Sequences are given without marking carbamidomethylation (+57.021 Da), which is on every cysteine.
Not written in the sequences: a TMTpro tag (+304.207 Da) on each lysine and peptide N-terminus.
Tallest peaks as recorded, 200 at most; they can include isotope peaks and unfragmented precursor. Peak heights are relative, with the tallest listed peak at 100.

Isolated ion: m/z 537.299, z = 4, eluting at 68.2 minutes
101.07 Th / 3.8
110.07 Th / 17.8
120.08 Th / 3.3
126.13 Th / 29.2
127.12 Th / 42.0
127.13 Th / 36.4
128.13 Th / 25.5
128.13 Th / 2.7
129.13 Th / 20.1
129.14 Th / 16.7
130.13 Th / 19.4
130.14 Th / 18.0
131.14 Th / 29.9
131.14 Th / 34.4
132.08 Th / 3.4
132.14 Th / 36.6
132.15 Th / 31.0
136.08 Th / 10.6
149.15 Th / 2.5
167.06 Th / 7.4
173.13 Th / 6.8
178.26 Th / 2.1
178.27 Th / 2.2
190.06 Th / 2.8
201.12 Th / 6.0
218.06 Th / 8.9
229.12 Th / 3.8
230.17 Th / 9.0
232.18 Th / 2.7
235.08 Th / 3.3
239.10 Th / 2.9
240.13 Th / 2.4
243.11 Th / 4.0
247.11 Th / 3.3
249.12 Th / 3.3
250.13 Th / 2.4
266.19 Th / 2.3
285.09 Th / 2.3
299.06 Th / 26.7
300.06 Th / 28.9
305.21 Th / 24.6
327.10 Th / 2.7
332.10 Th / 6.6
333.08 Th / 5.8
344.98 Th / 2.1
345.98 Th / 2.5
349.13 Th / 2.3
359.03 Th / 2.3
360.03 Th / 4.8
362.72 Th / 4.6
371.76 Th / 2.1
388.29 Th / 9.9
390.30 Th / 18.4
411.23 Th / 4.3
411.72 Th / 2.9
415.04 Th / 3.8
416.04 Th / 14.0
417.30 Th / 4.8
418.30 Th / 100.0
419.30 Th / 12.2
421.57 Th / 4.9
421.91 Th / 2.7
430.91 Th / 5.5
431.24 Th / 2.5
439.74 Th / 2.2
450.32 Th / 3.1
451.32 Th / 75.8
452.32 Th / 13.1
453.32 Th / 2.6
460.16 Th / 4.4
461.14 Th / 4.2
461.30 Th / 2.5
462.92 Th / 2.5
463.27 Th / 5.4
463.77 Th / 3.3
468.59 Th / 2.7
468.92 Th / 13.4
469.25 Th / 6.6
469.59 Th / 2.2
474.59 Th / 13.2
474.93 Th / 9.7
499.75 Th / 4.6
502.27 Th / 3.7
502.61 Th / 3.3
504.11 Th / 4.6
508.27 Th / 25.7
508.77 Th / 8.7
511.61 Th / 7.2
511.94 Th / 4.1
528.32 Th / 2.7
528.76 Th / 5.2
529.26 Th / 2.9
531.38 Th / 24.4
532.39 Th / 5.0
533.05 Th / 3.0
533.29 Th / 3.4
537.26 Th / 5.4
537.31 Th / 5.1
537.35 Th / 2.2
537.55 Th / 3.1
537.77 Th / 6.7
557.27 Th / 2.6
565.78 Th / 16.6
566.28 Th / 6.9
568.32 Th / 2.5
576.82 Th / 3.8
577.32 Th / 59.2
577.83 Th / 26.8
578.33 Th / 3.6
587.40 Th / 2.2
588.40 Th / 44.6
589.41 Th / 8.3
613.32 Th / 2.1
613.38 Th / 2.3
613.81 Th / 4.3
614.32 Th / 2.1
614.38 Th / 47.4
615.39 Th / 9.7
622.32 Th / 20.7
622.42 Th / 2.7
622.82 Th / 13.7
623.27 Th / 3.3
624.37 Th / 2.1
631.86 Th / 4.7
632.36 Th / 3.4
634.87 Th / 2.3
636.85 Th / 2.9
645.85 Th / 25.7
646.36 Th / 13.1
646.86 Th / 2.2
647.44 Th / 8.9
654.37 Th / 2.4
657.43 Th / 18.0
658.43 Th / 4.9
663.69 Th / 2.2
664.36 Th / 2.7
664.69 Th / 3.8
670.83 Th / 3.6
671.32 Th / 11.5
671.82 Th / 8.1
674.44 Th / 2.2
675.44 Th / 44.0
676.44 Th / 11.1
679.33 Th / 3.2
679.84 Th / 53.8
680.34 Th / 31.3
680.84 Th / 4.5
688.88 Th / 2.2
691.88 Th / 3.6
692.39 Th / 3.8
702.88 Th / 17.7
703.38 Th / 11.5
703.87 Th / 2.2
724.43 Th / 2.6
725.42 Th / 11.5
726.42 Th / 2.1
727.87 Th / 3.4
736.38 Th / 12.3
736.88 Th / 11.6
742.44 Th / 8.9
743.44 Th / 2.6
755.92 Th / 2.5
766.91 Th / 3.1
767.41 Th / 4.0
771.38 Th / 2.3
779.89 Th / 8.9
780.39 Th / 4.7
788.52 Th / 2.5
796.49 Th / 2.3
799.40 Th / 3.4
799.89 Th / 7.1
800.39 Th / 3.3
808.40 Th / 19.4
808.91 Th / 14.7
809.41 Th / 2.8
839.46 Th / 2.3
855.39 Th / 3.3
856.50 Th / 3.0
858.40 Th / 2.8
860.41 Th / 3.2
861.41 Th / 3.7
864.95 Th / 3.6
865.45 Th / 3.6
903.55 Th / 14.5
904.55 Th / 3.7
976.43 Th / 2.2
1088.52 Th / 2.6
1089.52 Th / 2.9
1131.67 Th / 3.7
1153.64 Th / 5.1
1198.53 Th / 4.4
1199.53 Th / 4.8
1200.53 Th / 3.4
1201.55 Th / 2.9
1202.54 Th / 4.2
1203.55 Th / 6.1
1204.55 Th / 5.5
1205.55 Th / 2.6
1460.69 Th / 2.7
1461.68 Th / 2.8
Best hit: LLGSLDIDHNQYK with a sodium ion in place of a proton (+21.982 Da) (unlocalised) [fairly high]
Observed mass: 2145.167 Da
Fragment ions: 101.07 is imm. Q; 110.07 is imm. H; 126.13 is reporter; 127.12 is reporter; 127.13 is reporter; 128.13 is reporter; 128.13 is reporter; 129.13 is reporter; 129.14 is reporter; 130.13 is reporter; 130.14 is reporter; 131.14 is reporter; 131.14 is reporter; 132.14 is reporter; 132.15 is reporter; 136.08 is imm. Y; 173.13 is internal SL-28; 201.12 is internal SL; 229.12 is internal LD; 243.11 is internal NQ; 305.21 is tag ion; 390.30 is a1; 418.30 is b1; 419.30 is b1 M+1; 451.32 is y1; 452.32 is y1 M+1; 453.32 is y1 M+2; 531.38 is b2; 532.39 is b2 M+1; 533.05 is p-17^4; 533.29 is p-17^4 M+1; 557.27 is y6-17^2; 565.78 is y6^2; 566.28 is y6^2 M+1; 588.40 is b3; 589.41 is b3 M+1; 613.32 is y7-18^2; 613.81 is y7-17^2; 614.32 is y7-17^2 M+1; 614.38 is y2; 615.39 is y2 M+1; 622.32 is y7^2; 622.82 is y7^2 M+1; 636.85 is b9-18^2; 645.85 is b9^2; 646.36 is b9^2 M+1; 646.86 is b9^2 M+2; 647.44 is a4; 657.43 is b4-18; 658.43 is b4-18 M+1; 670.83 is y8-18^2; 671.32 is y8-17^2; 671.82 is y8-17^2 M+1; 675.44 is b4; 676.44 is b4 M+1; 679.84 is y8^2; 680.34 is y8^2 M+1; 680.84 is y8^2 M+2; 702.88 is b10^2; 703.38 is b10^2 M+1; 703.87 is b10^2 M+2; 724.43 is y3-18; 725.42 is y3-17; 726.42 is y3-17 M+1; 727.87 is y9-17^2; 736.38 is y9^2; 736.88 is y9^2 M+1; 742.44 is y3; 743.44 is y3 M+1; 766.91 is b11^2; 767.41 is b11^2 M+1; 771.38 is y10-17^2; 779.89 is y10^2; 780.39 is y10^2 M+1; 788.52 is b5; 799.40 is y11-18^2; 799.89 is y11-17^2; 800.39 is y11-17^2 M+1; 808.40 is y11^2; 808.91 is y11^2 M+1; 809.41 is y11^2 M+2; 839.46 is y4-17; 864.95 is y12^2; 865.45 is y12^2 M+1; 903.55 is b6; 904.55 is b6 M+1; 1153.64 is b8

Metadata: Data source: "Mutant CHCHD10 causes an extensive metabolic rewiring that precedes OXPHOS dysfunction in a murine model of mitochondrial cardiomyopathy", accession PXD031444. The sample comes from Mus musculus. Sample details: material: heart. The protein sample was treated with trypsin for digestion. The mass spectrometer used was Orbitrap Fusion Lumos, with HCD as the fragmentation method.